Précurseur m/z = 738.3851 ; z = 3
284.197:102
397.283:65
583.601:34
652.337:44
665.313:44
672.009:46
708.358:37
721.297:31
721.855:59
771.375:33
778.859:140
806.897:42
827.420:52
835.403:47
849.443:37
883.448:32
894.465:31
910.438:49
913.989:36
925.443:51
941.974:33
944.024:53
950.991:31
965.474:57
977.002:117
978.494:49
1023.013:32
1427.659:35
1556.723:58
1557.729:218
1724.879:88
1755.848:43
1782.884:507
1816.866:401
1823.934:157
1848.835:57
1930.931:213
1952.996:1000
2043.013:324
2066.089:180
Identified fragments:
ion	m/z
b3+	284.197
b4+	397.283
y17++	965.474
b18++	977.002
b16+	1724.879
y16+	1816.866
b17+	1823.934
b18+	1952.996
y18+	2043.013
b19+	2066.089
Plausible peptides:
  AVILPDAVHSDHC[+57.0215]PVLVEIE | 0.90
Formula: C98H157N25O31S
Calculated mass: 2212.1198 Da
Mass error: +6.2 ppm
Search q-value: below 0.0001
Observed mass: 2212.133 Da
Order not shown by the fragments: A1-V2, P5-L16

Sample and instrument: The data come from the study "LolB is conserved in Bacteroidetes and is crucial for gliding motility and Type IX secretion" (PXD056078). The sample was obtained from Flavobacterium johnsoniae. The enzyme used for digestion was trypsin. Acquisition was done on timsTOF Pro.